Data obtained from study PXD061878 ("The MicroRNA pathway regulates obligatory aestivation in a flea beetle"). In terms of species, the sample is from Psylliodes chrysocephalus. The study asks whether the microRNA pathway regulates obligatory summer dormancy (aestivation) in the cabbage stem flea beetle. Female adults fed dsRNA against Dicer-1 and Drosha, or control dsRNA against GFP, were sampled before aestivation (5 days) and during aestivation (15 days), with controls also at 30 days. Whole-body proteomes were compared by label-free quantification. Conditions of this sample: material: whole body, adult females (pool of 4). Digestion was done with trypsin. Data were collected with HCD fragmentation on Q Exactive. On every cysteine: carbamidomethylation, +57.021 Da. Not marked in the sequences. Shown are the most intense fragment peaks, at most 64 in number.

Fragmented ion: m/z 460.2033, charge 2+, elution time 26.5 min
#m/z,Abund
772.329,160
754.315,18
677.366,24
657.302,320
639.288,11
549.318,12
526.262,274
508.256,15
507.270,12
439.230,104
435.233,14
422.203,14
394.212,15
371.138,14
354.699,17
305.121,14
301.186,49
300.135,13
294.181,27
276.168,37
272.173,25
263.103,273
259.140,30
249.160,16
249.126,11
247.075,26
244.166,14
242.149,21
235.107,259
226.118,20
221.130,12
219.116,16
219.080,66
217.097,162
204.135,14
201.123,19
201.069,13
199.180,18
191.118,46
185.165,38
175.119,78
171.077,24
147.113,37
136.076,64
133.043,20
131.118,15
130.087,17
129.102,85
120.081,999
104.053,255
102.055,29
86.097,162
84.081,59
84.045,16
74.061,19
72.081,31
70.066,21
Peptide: FDMSYTR
Confidence: very strong, 99%
Modified residues: none | Molecular formula: C40H58N10O13S | Theoretical neutral mass: 918.3906 Da | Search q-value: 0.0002 | Residues the ladder does not order: none
Peak identities:
mz,ion
74.061,imm T
104.053,imm M
120.081,imm F
136.076,imm Y
175.119,y1
201.069,int(MS-18)
219.080,int(MS)
235.107,a2
247.075,int(DM)
259.140,y2-17
263.103,b2
276.168,y2
422.203,y3-17
439.230,y3
508.256,y4-18
526.262,y4
639.288,y5-18
657.302,y5
754.315,y6-18
772.329,y6